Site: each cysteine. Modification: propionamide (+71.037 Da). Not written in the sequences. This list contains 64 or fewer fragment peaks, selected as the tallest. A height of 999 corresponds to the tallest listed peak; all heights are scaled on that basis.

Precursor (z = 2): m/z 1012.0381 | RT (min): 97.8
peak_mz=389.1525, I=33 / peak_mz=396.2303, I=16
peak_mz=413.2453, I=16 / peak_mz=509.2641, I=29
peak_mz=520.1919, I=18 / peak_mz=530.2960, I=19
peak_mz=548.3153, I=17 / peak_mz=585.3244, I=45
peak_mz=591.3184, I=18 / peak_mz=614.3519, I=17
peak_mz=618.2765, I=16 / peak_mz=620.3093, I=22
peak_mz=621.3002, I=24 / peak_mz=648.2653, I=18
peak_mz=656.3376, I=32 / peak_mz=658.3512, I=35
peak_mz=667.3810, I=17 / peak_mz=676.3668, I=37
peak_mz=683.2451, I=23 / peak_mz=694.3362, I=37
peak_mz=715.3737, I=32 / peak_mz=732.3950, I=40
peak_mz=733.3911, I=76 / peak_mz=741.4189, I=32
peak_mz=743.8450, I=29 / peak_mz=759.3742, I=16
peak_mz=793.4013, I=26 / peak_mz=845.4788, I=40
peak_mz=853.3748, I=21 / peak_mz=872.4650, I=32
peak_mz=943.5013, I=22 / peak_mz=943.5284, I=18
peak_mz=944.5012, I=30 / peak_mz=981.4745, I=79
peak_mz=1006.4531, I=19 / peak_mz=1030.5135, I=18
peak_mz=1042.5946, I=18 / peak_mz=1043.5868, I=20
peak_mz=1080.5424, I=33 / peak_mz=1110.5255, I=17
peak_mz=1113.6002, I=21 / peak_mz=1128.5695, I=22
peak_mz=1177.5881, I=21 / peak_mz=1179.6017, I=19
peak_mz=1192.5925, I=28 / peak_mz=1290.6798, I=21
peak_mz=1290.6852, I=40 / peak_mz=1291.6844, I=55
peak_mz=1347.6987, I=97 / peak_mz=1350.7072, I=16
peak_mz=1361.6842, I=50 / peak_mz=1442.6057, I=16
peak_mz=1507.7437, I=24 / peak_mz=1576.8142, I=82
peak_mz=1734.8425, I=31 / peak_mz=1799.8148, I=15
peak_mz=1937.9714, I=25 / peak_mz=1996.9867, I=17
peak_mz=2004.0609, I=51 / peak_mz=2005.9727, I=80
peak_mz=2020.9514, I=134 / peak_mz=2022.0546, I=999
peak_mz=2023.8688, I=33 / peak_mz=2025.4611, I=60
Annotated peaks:
694.3362: y5
793.4013: y6 +V
981.4745: y8 +ST
1080.5424: y9 +V
1290.6852: y11 +PI
1347.6987: y12 +G
1576.8142: y14 +TQ
548.3153: b5
676.3668: b6 +Q
733.3911: b7 +G
943.5284: b9 +PI
1042.5946: b10 +V
872.4650: y16-NH3++
530.2960: b5-H2O
658.3512: b6-H2O
715.3737: b7-H2O
1291.6844: y11 iso1
What it could be:
- VYIATQGPIVSTVADFWR (prob. 90%)
Bond coverage: 8 of 17; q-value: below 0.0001; From protein: Tyrosine-protein phosphatase non-receptor type 5 (PTPN5, P54829); Taxon: Homo sapiens; Precursor neutral mass: 2022.062 Da; Order taken from the database: V1-A4, P8-I9, S11-T12, A14-R18

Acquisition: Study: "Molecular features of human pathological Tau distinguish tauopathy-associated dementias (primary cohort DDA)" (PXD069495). The sample derives from Homo sapiens. Sample details: material: cerebral cortex; clinical group: chronic traumatic encephalopathy; extract: sarkosyl-insoluble fraction. Digestion enzyme: trypsin. The spectra were recorded on timsTOF Pro.